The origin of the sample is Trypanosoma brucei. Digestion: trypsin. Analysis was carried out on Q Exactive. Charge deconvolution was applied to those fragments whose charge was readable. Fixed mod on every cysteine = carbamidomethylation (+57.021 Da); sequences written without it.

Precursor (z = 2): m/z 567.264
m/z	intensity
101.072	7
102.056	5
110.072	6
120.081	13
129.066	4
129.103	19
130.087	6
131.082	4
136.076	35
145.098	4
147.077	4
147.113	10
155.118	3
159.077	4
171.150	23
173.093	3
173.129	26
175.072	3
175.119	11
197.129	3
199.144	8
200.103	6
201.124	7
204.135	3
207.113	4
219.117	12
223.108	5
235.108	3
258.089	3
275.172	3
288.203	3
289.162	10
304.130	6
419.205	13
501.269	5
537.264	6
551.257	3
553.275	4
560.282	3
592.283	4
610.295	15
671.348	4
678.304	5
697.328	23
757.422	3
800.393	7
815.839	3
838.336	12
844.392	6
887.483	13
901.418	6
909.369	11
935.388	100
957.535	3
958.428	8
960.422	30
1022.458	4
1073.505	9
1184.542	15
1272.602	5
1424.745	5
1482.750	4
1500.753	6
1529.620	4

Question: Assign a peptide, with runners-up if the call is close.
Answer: VVPCQCGWK [high]

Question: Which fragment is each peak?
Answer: [(935.39, "y7"), (171.15, "a2"), (129.10, "y1-18"), (838.34, "y6"), (147.11, "y1"), (199.14, "b2"), (101.07, "imm(Q)"), (130.09, "y1-17"), (678.30, "y5")]